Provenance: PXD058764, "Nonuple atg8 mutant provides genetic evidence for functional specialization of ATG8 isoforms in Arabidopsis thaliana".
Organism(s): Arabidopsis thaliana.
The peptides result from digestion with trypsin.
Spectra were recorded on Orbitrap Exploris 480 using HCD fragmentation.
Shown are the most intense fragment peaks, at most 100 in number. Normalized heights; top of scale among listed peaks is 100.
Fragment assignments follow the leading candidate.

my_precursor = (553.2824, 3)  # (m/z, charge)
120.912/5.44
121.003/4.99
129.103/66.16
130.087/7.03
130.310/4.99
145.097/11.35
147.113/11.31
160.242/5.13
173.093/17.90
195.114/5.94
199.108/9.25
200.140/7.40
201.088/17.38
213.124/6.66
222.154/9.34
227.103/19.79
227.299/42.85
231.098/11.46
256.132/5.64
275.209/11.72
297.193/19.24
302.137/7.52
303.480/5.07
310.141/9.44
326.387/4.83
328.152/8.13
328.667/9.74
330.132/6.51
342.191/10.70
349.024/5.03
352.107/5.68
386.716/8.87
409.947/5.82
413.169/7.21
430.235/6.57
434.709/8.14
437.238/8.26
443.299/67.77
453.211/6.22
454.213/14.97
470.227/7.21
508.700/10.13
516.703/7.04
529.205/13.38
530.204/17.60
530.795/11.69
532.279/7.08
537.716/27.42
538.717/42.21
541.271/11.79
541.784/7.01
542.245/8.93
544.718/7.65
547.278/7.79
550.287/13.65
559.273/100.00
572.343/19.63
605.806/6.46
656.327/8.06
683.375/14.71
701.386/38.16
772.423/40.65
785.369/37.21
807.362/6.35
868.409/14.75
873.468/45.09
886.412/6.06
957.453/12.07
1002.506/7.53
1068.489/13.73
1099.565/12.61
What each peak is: 147.11 is y1 +K | 275.21 is y2 +K | 443.30 is y4 +PA | 222.15 is y4^2+ | 572.34 is y5 +E | 701.39 is y6 +E | 772.42 is y7 +A | 386.72 is y7^2+ | 873.47 is y8 +T | 437.24 is y8^2+ | 1002.51 is y9 +E | 1099.57 is y10 +P | 550.29 is y10^2+ | 430.24 is b4 | 559.27 is b5 +E | 656.33 is b6 +P | 328.67 is b6^2+ | 785.37 is b7 +E | 886.41 is b8 +T | 957.45 is b9 +A | 129.10 is y1-H2O | 130.09 is y1-NH3 | 683.38 is y6-H2O | 342.19 is y6-H2O^2+ | 605.81 is y11-H2O^2+ | 213.12 is b2-NH3 | 542.25 is b5-NH3 | 868.41 is b8-H2O | 434.71 is b8-H2O^2+ | 470.23 is b9-H2O^2+ | 1068.49 is b10-H2O | 547.28 is prec-H2O^3+ | 145.10 is internal TA-CO | 173.09 is internal TA | 199.11 is internal EP-CO | 200.14 is internal AK | 201.09 is internal EA | 227.10 is internal EP | 231.10 is internal TE | 297.19 is internal PAK | 302.14 is internal TEA | 310.14 is internal PET-H2O | 328.15 is internal PET | 330.13 is internal EAE
First choice: KTEAEPETAEEPAKK
Reliability: 0.99
Calculated monoisotopic mass: 1656.8206 Da
Share of listed intensity explained: 73%
Cleavages seen: 10 of 14
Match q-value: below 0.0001
Observed mass: 1656.825 Da
Stretches of unproven order: K1-A4, P12-A13